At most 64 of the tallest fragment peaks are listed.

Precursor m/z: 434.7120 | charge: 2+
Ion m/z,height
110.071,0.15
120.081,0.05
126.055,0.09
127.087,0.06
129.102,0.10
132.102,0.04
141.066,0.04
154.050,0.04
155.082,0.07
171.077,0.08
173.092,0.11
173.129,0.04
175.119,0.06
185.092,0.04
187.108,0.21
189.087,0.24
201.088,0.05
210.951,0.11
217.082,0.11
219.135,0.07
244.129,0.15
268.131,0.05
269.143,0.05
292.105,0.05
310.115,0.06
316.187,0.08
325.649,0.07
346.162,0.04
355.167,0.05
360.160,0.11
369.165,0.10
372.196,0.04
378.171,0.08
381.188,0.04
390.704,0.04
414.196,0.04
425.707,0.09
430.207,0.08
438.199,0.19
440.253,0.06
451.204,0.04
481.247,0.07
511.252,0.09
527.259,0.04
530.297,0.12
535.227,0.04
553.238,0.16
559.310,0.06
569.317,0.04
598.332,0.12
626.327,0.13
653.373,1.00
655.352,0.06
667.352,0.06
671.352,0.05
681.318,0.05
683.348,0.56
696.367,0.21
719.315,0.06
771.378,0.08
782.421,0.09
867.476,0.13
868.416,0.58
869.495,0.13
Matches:
1. GDHKDPSL [0.95]
Precursor error: +0.9 ppm | Observed mass: 867.409 Da | Order not fixed by the main ion series: G1-D2, K4-D5
Peaks accounted for: 868.42 is p, 696.37 is y6, 553.24 is b5, 110.07 is imm(H), 360.16 is b7-H2O++, 369.17 is b7++, 425.71 is p-H2O++, 316.19 is y3, 325.65 is b6++, 219.14 is y2, 719.32 is b7-H2O, 310.12 is b3, 559.31 is y5, 292.11 is b3-H2O, 132.10 is y1, 535.23 is b5-H2O

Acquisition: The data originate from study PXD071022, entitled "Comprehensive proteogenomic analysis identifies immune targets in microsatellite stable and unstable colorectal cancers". The material is from Homo sapiens. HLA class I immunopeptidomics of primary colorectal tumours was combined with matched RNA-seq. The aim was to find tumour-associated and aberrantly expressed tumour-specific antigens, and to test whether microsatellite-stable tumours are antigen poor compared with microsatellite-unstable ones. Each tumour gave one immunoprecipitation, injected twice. Experimental condition: material: primary tumor tissue (colon); clinical group: colorectal adenocarcinoma; extract: HLA class I peptides (W6/32 immunoprecipitation). Take into account that no protease digestion was applied to these peptides. MS used: Orbitrap Ascend.